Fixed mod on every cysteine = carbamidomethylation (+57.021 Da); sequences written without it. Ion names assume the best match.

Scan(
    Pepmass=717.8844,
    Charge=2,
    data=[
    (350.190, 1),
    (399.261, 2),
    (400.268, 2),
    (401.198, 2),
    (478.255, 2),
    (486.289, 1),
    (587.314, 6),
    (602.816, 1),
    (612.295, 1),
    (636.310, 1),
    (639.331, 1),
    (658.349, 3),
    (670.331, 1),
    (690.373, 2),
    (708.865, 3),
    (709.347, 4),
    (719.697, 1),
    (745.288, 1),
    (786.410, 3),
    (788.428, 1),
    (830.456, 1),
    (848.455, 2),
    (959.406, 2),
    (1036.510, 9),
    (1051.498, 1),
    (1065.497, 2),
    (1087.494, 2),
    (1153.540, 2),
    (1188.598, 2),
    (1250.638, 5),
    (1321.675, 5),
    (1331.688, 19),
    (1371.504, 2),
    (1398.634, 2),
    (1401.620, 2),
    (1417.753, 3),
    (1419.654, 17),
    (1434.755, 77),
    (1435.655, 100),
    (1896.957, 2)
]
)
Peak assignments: 587.314 y5; 658.349 y6 +A; 786.410 y7 +Q; 1036.510 y9 +SY; 1250.638 y10 +K[+86.0368]; 1321.675 y11 +A; 399.261 b3 +IAK[+86.0368]; 486.289 b4 +S; 848.455 b7 +YQA; 1434.755 parent
Best match: IAK[+86.0368]SYQASPDLR
Confidence in the match: about even
Other contenders: none
Precursor neutral mass: 1433.754 Da

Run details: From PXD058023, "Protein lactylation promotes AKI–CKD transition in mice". Taxonomy: Mus musculus. Sample details: material: kidney. enzyme=trypsin. What were the spectra measured on? timsTOF Pro. Fragments with a clear isotope pattern were recalculated as singly charged ions.